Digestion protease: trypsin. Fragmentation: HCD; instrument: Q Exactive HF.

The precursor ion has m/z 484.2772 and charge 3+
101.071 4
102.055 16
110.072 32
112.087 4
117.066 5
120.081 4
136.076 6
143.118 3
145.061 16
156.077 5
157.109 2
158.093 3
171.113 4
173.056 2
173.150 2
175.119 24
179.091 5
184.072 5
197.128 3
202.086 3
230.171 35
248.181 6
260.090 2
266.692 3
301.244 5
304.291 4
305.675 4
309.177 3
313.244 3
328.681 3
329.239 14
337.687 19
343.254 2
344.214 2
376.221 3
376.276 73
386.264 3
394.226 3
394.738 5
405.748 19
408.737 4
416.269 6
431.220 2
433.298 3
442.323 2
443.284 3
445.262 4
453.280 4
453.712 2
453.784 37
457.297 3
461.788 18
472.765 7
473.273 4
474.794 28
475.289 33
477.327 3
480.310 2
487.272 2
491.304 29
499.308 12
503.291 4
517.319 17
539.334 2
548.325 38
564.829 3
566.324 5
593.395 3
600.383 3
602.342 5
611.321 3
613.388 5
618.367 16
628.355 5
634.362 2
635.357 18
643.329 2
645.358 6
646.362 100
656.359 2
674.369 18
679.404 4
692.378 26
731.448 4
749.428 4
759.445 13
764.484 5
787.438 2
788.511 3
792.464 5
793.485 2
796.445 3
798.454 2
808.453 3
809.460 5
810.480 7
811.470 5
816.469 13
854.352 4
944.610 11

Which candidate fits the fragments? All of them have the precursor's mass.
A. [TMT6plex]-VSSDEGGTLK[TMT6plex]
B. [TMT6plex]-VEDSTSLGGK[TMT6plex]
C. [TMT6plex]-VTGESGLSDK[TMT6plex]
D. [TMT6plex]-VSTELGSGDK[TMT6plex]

D
Matches among the b and y ions: 3 for A, 3 for B, 3 for C and 11 for D.

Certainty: 99%
What each peak is: 646.362 = b4; 376.276 = y1; 548.325 = y3; 230.171 = cleaved tag; 491.304 = y2; 692.378 = y5; 337.687 = y5-H2O++; 674.369 = y5-H2O; 635.357 = y4; 517.319 = b3; 145.061 = int. GS; 618.367 = a4; 102.055 = imm(E); 329.239 = b1; 759.445 = b5; 816.469 = b6; 499.308 = b3-H2O; 416.269 = b2; 301.244 = a1; 628.355 = b4-H2O; 117.066 = int. GS-CO; 171.113 = int. LG; 731.448 = a5; 394.226 = y6-H2O++; 309.177 = y4-H2O++; 143.118 = int. LG-CO; 173.056 = int. GD; 260.090 = int. SGD; 798.454 = b6-H2O